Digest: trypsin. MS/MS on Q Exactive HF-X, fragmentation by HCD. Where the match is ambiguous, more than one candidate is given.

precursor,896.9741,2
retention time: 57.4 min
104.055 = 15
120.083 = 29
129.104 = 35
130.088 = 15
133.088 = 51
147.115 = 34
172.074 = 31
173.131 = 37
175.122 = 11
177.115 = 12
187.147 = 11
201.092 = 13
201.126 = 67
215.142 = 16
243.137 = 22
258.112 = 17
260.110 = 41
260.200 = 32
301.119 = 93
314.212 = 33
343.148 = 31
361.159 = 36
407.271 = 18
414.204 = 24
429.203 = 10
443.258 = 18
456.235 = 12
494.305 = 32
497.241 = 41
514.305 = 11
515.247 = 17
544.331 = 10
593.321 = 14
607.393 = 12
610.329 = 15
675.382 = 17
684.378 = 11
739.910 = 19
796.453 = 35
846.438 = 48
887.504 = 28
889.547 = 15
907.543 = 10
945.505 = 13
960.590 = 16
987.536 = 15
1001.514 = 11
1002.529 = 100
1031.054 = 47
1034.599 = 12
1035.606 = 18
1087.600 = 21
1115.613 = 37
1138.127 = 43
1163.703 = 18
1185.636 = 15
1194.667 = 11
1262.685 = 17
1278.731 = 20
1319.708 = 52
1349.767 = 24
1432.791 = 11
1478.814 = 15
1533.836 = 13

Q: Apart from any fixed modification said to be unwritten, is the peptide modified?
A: No, there is none to report.

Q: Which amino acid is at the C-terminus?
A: Arginine [R].

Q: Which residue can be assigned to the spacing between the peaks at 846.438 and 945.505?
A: gap=99.067; residue=valine (V); residue mass=99.068

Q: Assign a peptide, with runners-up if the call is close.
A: MQTIGFIGVGNMGGAIAR (high, 99%)

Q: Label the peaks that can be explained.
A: y1 175.122, y6 544.331, y9 846.438, y10 945.505, y11 1002.529, y12 1115.613, y13 1262.685, y14 1319.708, y15 1432.791, y16 1533.836, b2 260.110, b3 361.159, b3-18 343.148, b4-18 456.235, imm(M) 104.055, imm(F) 120.083
Further peaks fit a co-eluting peptide: SLLEADKQDLALSFLK, 2+, precursor 896.01. Ions: y1 147.115, b2 201.126, y2 260.200, b3 314.212, y3 407.271, b4 443.258, y4 494.305, y5 607.393, y9 1034.599